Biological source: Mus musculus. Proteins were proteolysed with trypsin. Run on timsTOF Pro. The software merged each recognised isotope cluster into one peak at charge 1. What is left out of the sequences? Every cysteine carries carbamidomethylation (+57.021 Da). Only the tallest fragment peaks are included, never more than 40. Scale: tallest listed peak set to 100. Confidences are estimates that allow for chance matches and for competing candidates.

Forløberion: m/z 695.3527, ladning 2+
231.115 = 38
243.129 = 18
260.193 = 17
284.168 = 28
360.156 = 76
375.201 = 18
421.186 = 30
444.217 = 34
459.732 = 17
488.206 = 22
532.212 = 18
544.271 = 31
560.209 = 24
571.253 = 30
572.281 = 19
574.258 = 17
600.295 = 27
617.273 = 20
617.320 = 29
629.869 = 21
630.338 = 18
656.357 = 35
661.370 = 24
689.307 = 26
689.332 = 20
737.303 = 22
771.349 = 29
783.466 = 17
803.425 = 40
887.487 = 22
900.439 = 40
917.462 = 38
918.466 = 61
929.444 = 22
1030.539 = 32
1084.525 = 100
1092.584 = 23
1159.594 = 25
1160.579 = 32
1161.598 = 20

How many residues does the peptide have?
Number of residues: 11.

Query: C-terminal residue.
Lysine, i.e. K.

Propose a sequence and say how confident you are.
MVEINFLCVHK
Probability: 0.99
Close rivals: n/a

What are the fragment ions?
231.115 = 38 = b2
243.129 = 18 = unassigned
260.193 = 17 = unassigned
284.168 = 28 = y2
360.156 = 76 = b3
375.201 = 18 = int(INF)
421.186 = 30 = int(FLC)
444.217 = 34 = unassigned
459.732 = 17 = unassigned
488.206 = 22 = unassigned
532.212 = 18 = unassigned
544.271 = 31 = unassigned
560.209 = 24 = unassigned
571.253 = 30 = unassigned
572.281 = 19 = unassigned
574.258 = 17 = unassigned
600.295 = 27 = unassigned
617.273 = 20 = unassigned
617.320 = 29 = unassigned
629.869 = 21 = unassigned
630.338 = 18 = unassigned
656.357 = 35 = y5
661.370 = 24 = unassigned
689.307 = 26 = unassigned
689.332 = 20 = unassigned
737.303 = 22 = unassigned
771.349 = 29 = unassigned
783.466 = 17 = unassigned
803.425 = 40 = y6
887.487 = 22 = unassigned
900.439 = 40 = y7-NH3
917.462 = 38 = y7
918.466 = 61 = unassigned
929.444 = 22 = unassigned
1030.539 = 32 = y8
1084.525 = 100 = unassigned
1092.584 = 23 = unassigned
1159.594 = 25 = y9
1160.579 = 32 = unassigned
1161.598 = 20 = unassigned